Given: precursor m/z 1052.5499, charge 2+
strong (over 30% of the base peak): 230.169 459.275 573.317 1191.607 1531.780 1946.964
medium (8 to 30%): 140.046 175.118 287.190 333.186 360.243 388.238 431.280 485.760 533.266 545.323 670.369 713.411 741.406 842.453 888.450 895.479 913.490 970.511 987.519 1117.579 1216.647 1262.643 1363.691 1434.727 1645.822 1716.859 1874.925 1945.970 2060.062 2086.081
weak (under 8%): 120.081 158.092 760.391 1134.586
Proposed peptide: (tmt)-GTANPATAGFVQNLAESAR, probability 99%
Mods: a TMT 6/10/11-plex tag on the N-terminus | Molecular formula: C87[13C]4H147N26[15N]O30 | Monoisotopic mass: 2103.0912 Da | Mass error: -2.8 ppm | Intensity explained: 85% | Species: Nematostella vectensis | Observed mass: 2103.085 Da | Stretches of unproven order: N13-L14, A15-E16, S17-A18
Peak labels:
ion	m/z
y1	175.118
y3	333.186
y5	533.266
y7	760.391
y8	888.450
y9	987.519
y10	1134.586
y11	1191.607
y12	1262.643
y13	1363.691
y14	1434.727
y15	1531.780
y16	1645.822
y17	1716.859
b1	287.190
b2	388.238
b3	459.275
b4	573.317
b5	670.369
b6	741.406
b7	842.453
b8	913.490
b9	970.511
b10	1117.579
b11	1216.647
y1-NH3	158.092
b8-H2O	895.479
a2	360.243
a3	431.280
a4	545.323
a6	713.411
F immonium	120.081
tag ion	230.169

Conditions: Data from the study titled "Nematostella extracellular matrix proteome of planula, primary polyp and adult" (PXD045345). Organism of origin: Nematostella vectensis. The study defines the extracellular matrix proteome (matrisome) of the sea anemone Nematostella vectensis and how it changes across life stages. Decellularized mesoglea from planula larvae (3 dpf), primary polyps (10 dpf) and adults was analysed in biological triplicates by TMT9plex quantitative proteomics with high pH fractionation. Experimental condition: material: decellularized mesoglea (extracellular matrix). Enzymatic digestion was performed using trypsin. What were the spectra measured on? Q Exactive.